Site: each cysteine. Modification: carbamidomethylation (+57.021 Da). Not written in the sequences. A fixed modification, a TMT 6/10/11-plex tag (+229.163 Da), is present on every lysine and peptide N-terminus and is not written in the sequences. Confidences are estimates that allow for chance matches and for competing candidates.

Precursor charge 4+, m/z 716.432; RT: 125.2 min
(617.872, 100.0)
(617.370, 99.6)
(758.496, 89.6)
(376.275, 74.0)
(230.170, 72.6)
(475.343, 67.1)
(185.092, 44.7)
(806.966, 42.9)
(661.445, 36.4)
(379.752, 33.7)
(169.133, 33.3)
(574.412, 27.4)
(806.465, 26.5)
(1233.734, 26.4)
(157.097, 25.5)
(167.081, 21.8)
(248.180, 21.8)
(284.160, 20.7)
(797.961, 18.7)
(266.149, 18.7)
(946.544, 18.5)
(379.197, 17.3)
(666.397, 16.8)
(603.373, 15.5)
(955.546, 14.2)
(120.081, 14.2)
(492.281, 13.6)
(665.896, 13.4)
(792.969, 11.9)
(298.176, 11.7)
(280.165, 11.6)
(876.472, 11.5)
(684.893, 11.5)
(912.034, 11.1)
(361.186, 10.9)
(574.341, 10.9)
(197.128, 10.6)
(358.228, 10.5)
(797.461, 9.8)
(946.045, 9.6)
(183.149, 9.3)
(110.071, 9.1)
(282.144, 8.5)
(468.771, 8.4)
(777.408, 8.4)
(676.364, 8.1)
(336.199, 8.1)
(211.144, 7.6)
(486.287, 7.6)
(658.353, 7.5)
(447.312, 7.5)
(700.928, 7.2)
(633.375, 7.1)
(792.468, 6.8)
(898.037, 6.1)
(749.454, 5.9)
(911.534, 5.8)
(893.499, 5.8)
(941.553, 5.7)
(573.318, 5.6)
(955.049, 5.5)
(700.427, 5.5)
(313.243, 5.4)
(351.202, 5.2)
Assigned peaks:
- 376.275: y1 +K
- 475.343: y2 +V
- 574.412: y3 +V
- 661.445: y4 +S
- 758.496: y5 +P
- 379.752: y5^2
- 358.228: b1 +Q
- 486.287: b2 +Q
- 573.318: b3 +S
- 777.408: b5 +FG
- 876.472: b6 +V
- 1233.734: b7 +K
- 617.370: b7^2
- 665.896: b8^2 +P
- 806.465: b11^2 +PPS
- 911.534: b13^2 +PL
- 955.049: b14^2 +S
- 797.461: b11-H2O^2
- 946.045: b14-H2O^2
- 946.544: b14-NH3^2
- 157.097: int GV
- 167.081: int PS-H2O
- 169.133: int PV-CO
- 183.149: int PL-CO
- 185.092: int PS
- 197.128: int PV
- 211.144: int PL
- 266.149: int SPV-H2O
- 280.165: int SPL-H2O
- 282.144: int PPS
- 284.160: int SPV
- 298.176: int SPL
- 379.197: int PPPS
- 492.281: int PPSPL
- 120.081: immonium F
- 230.170: cleaved tag
- 617.872: b7^2 13C
- 666.397: b8^2 13C
- 797.961: b11-H2O^2 13C
- 806.966: b11^2 13C
- 912.034: b13^2 13C
Best candidate: QQSFGVKPPPSPLSPVPSVVK 0.99
Modifications: only the fixed ones
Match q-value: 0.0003
Order taken from the database: F4-G5, P9-S11, P12-L13, P15-V16

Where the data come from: Taxonomy: Mus musculus. Conditions of this sample: material: primary lung fibroblasts; tmt channels: control, hypoosmotic, hyperosmotic, low temperature, high temperature (duplicates) mixed in one run. The peptides result from digestion with trypsin. Fragment spectra were generated by HCD and measured on Q Exactive.